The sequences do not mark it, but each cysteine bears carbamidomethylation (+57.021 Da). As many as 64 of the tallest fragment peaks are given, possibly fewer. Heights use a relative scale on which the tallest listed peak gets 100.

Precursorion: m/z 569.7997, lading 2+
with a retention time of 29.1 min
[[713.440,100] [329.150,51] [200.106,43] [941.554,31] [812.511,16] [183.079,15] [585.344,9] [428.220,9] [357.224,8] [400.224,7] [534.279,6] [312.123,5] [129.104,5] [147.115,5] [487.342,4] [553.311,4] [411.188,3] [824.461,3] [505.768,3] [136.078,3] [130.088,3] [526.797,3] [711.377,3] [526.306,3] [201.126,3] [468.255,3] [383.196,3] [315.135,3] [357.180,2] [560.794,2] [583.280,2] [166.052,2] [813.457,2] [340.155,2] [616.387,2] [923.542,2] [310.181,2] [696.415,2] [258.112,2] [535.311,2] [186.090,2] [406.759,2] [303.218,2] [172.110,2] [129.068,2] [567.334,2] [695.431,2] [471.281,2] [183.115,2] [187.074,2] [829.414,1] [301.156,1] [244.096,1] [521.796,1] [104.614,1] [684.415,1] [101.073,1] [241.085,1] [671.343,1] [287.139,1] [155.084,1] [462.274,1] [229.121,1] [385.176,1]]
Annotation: 147.115 [y1 +K], 310.181 [y2 +Y], 468.255 [y4 +GT], 583.280 [y5 +D], 711.377 [y6 +K], 824.461 [y7 +L], 505.768 [y9²⁺ +GE], 534.279 [y10²⁺ +G], 129.068 [b2 +AG], 186.090 [b3 +G], 315.135 [b4 +E], 428.220 [b5 +L], 671.343 [b7 +KD], 829.414 [b9 +GT], 129.104 [y1-H2O], 130.088 [y1-NH3], 101.073 [a2], 287.139 [a4], 400.224 [a5], 560.794 [precursor-H2O²⁺], 136.078 [imm Y]
Interpretation: AGGELKDGTYK [0.90]
Elemental formula: C49H79N13O18
Mass error: +16.0 ppm
Intensity explained: 16%
Backbone bonds with an ion: 9 of 10
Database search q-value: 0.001
Protein match: Extracellular electron transfer flavoprotein PplA (pplA, A0AAW9K6Z1)
Location: 60-70
Protein's organism: Carnobacterium maltaromaticum
Observed mass: 1137.585 Da
Residues the ladder does not order: G8-T9

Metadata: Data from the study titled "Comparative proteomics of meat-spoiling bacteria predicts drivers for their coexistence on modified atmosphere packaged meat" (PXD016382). Sample details: material: bacterial cells; medium: meat simulation medium; time: exponential growth phase. For digestion, trypsin was used. Acquired on Q Exactive HF-X with HCD.